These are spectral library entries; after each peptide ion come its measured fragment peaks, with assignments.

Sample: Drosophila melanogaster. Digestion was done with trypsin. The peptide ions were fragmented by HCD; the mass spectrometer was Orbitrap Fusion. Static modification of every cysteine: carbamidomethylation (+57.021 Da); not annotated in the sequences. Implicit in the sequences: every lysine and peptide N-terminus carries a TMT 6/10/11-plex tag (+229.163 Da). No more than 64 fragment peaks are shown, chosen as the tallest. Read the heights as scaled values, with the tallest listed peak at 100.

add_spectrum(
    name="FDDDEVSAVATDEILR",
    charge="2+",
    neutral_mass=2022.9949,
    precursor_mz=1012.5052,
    peaks=[(110.071, 9), (112.087, 9, "imm(R-NH3)"), (116.070, 7), (120.081, 16, "imm(F)"), (136.075, 12), (156.113, 9), (158.092, 12, "y1-NH3"), (173.149, 8), (175.119, 77, "y1"), (176.159, 8), (188.159, 8), (217.082, 9, "int TD"), (227.956, 19), (227.967, 12), (230.169, 100, "tag ion"), (230.178, 8), (271.175, 21, "y2-NH3"), (288.202, 13, "y2"), (304.161, 7), (346.123, 14, "int TDE"), (349.243, 17, "a1"), (376.275, 13), (377.238, 14, "b1"), (401.286, 21, "y3"), (475.716, 9), (492.265, 37, "b2"), (510.230, 26), (519.233, 9), (530.329, 78, "y4"), (545.747, 20), (607.291, 42, "b3"), (645.354, 8, "y5"), (722.318, 64, "b4"), (746.404, 11, "y6"), (757.426, 7), (817.440, 15, "y7"), (823.369, 22, "a5"), (851.360, 49, "b5"), (916.506, 15, "y8"), (950.431, 32, "b6"), (987.544, 11, "y9"), (1003.496, 8, "precursor-H2O++"), (1019.450, 22, "b7-H2O"), (1037.460, 33, "b7"), (1074.576, 28, "y10"), (1090.492, 9, "b8-H2O"), (1108.497, 46, "b8"), (1173.640, 23, "y11"), (1207.569, 33, "b9"), (1278.602, 19, "b10"), (1302.691, 49, "y12"), (1399.695, 8, "y13-H2O"), (1417.714, 36, "y13"), (1494.672, 16, "b12"), (1515.701, 7, "y14-NH3"), (1532.745, 23, "y14"), (1623.703, 13), (1647.777, 23, "y15"), (1794.828, 12), (1848.844, 13), (1865.865, 27), (1866.868, 39), (1868.873, 13), (1869.873, 22)]
)
ID confidence: 99%

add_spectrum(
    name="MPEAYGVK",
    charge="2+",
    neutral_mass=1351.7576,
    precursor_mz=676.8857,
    peaks=[(110.071, 9), (133.043, 3), (136.076, 4, "imm(Y)"), (143.118, 3), (155.081, 3), (173.149, 6), (175.118, 4), (175.156, 3), (176.160, 5), (186.153, 4), (188.159, 5), (199.107, 6, "int PE-CO"), (218.150, 2), (223.155, 3), (227.102, 9, "int PE"), (227.963, 4), (229.166, 3), (230.170, 100, "tag ion"), (242.113, 2), (248.180, 3), (251.150, 2), (272.171, 3), (298.139, 13, "int PEA"), (322.187, 3), (331.218, 2), (333.215, 36, "a1"), (361.210, 35, "b1"), (376.275, 29, "y1"), (433.208, 2), (473.256, 3), (475.344, 6, "y2"), (488.304, 2), (494.282, 3), (520.328, 2), (532.365, 23, "y3"), (549.299, 3), (559.311, 4, "a3"), (587.304, 10, "b3"), (589.298, 2), (616.361, 2), (630.348, 3, "a4"), (636.357, 2), (657.378, 3), (658.342, 6, "b4"), (662.383, 2), (695.428, 18, "y4"), (763.431, 3), (766.465, 18, "y5"), (793.410, 5, "a5"), (821.407, 5, "b5"), (834.434, 3), (837.445, 2), (877.497, 2, "y6-H2O"), (878.428, 8, "b6"), (895.508, 6, "y6"), (949.502, 3, "a7"), (969.524, 2), (974.547, 2, "y7-H2O"), (977.496, 3, "b7"), (992.560, 49, "y7"), (1123.594, 6), (1194.637, 13), (1195.709, 5), (1197.645, 9)]
)
ID confidence: 99%

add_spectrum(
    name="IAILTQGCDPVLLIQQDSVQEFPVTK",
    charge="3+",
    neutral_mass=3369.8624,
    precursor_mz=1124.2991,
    peaks=[(110.071, 10), (110.594, 5), (116.070, 6), (120.081, 15, "imm(F)"), (136.076, 10), (138.055, 11), (158.903, 5), (166.403, 6), (169.133, 38, "int PV-CO"), (175.119, 9), (178.718, 5), (183.149, 7), (196.979, 5), (197.128, 18, "int PV"), (204.086, 10), (227.176, 6, "int IL"), (227.955, 12), (227.965, 33), (230.114, 5, "int TQ"), (230.169, 44, "tag ion"), (240.098, 14), (242.149, 10, "int IQ"), (244.093, 6, "int QD"), (282.109, 5), (310.212, 12, "int PVL"), (312.155, 10, "int DPV"), (313.114, 5), (315.260, 6, "a1"), (333.086, 5, "int GCD"), (343.254, 10, "b1"), (376.275, 29, "y1"), (414.291, 27, "b2"), (424.147, 9), (477.324, 34, "y2"), (527.375, 35, "b3"), (592.321, 7), (592.823, 9), (640.459, 35, "b4"), (642.284, 7), (649.851, 9), (650.354, 18), (673.444, 100, "y4"), (675.276, 6), (741.508, 16, "b5"), (774.386, 8), (796.399, 5), (820.512, 27, "y5"), (848.941, 6), (869.566, 20, "b6"), (926.587, 10, "b7"), (949.558, 8, "y6"), (1061.593, 6), (1077.612, 16, "y7"), (1086.613, 9, "b8"), (1176.677, 8, "y8"), (1201.648, 52, "b9"), (1214.043, 5), (1263.711, 8, "y9"), (1397.765, 11, "b11"), (1510.858, 8, "b12"), (1738.031, 6), (2280.360, 6), (3150.228, 6), (3355.795, 15)]
)
ID confidence: 99%

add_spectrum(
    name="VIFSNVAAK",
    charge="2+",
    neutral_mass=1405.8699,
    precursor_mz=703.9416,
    peaks=[(110.071, 15), (115.567, 7), (121.915, 8), (136.075, 15), (162.573, 6), (165.858, 6), (166.447, 7), (174.923, 6), (175.119, 17), (177.888, 6), (182.795, 6), (188.159, 9), (227.954, 13), (227.964, 32), (230.170, 100, "tag ion"), (237.167, 7), (259.638, 8), (295.136, 6), (301.244, 17, "a1"), (312.178, 6), (320.195, 6), (329.238, 39, "b1"), (333.692, 17), (341.050, 6), (376.275, 47, "y1"), (390.234, 9), (400.312, 6), (442.323, 25, "b2"), (447.312, 13, "y2"), (473.328, 14), (489.360, 7), (518.350, 23, "y3"), (574.582, 7), (574.844, 7), (601.352, 6), (676.425, 9, "b4"), (707.932, 6), (725.530, 7), (731.461, 10, "y5"), (756.446, 7), (774.453, 13), (776.892, 7), (790.466, 17, "b5"), (818.494, 8, "y6"), (889.533, 11, "b6"), (960.576, 9, "b7"), (1095.947, 8), (1099.045, 7), (1225.779, 7), (1248.752, 17), (1251.744, 9), (1282.605, 7), (1390.242, 8)]
)
ID confidence: 99%

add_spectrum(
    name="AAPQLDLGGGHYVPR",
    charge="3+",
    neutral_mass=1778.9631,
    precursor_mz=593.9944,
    peaks=[(110.071, 50, "imm(H)"), (120.080, 7), (136.076, 6, "imm(Y)"), (148.147, 5), (148.153, 5), (167.093, 7, "int GH-CO"), (173.149, 6), (175.119, 14, "y1"), (195.088, 5, "int GH"), (201.123, 8), (201.620, 5), (226.118, 6, "int PQ"), (227.956, 7), (227.966, 11), (230.170, 56, "tag ion"), (230.178, 6), (237.179, 4), (248.180, 6), (252.108, 5, "int GGH"), (255.145, 16, "y2-NH3"), (272.171, 23, "y2"), (281.136, 8), (299.181, 12), (301.207, 24, "b1"), (309.130, 6, "int GGGH"), (320.808, 5), (336.184, 13, "y5++"), (336.983, 5), (344.250, 14, "a2"), (346.694, 4), (359.211, 4), (371.240, 5, "y3"), (372.244, 100, "b2"), (376.276, 16), (392.333, 5), (393.205, 6, "y7++"), (421.717, 20, "y8++"), (437.203, 6), (444.200, 12), (469.298, 9, "b3"), (472.194, 6), (472.296, 5), (478.259, 10, "y9++"), (486.324, 22), (534.304, 31, "y4"), (552.194, 6), (569.360, 20, "a4"), (571.263, 10), (584.006, 5), (585.277, 8), (597.355, 69, "b4"), (671.362, 13, "y5"), (698.378, 6), (728.384, 8, "y6"), (785.407, 14, "y7"), (808.435, 6, "b6-NH3"), (825.463, 26, "b6"), (842.426, 72, "y8"), (955.510, 19, "y9"), (1070.535, 22, "y10"), (1109.616, 8, "b10"), (1183.621, 6, "y11")]
)
ID confidence: 99%

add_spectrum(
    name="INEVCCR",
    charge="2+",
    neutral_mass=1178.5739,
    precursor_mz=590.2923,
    peaks=[(110.071, 4), (112.087, 9, "imm(R-NH3)"), (113.115, 6), (115.086, 4), (116.071, 7), (133.043, 11, "imm(C(cam))"), (136.076, 5), (158.092, 11, "y1-NH3"), (173.149, 6), (175.119, 29, "y1"), (175.156, 3), (176.159, 7), (178.065, 4), (186.153, 5), (188.159, 10), (230.170, 100, "tag ion"), (244.093, 5), (289.206, 3), (315.259, 7, "a1"), (317.202, 5), (318.123, 6, "y2-NH3"), (335.149, 3, "y2"), (343.254, 6, "b1"), (345.197, 5), (359.213, 3), (376.275, 49), (393.233, 3), (431.236, 4), (432.229, 7), (457.297, 6, "b2"), (461.245, 5), (475.344, 12), (477.323, 12), (478.154, 7, "y3-NH3"), (507.276, 10), (519.261, 8), (558.345, 7, "a3"), (561.270, 4), (572.397, 3), (581.347, 4), (586.340, 22, "b3"), (592.366, 4), (594.248, 6, "y4"), (618.293, 5), (620.361, 7), (661.444, 5), (685.407, 8, "b4"), (691.319, 3), (703.383, 4), (721.409, 4), (749.403, 8), (787.405, 4), (837.333, 9, "y6"), (845.435, 3, "b5"), (950.407, 3), (950.521, 4), (1004.421, 4), (1004.547, 3), (1020.553, 4), (1021.456, 16), (1021.556, 18), (1024.467, 8), (1024.566, 8), (1025.557, 10)]
)
ID confidence: 99%